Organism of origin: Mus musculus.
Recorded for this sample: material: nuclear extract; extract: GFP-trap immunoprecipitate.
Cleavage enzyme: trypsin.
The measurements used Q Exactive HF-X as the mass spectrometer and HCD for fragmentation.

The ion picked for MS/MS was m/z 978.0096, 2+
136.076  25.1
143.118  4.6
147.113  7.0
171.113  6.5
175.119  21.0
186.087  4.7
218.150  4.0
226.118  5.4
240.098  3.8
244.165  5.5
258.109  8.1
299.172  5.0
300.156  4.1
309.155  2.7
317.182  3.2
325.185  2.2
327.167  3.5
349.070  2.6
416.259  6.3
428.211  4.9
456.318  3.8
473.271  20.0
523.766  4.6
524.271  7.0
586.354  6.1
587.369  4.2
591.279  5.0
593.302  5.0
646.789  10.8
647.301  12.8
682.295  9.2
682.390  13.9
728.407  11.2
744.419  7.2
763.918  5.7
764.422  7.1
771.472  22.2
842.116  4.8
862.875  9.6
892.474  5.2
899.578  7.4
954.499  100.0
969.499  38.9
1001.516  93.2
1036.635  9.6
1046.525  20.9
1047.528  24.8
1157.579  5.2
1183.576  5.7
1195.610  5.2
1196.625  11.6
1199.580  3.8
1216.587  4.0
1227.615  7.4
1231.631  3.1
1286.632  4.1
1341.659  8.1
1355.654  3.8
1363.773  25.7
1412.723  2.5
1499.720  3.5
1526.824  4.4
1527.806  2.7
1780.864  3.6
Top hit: NALNGIRFDPENPQTLR (90%)
Modifications: none
Monoisotopic mass: 1954.0021 Da
Mass error: +1.3 ppm
Explained intensity: 46%
Bond coverage: 7 of 16
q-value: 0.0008
Protein: RNA-binding protein with multiple splicing 2 (Rbpms2, Q8VC52)
Species: Mus musculus
Measured neutral mass: 1954.005 Da
Explained peaks:
954.499  y8
1001.516  b9
969.499  precursor-NH3²⁺
175.119  y1
728.407  y6
1341.659  b12
1227.615  b11
171.113  int. GI
226.118  int. PQ
299.172  b3
186.087  b2
143.118  int. GI-CO
1216.587  y10
1355.654  y11-NH3
1199.580  y10-NH3
327.167  int. PQT
309.155  int. PQT-H2O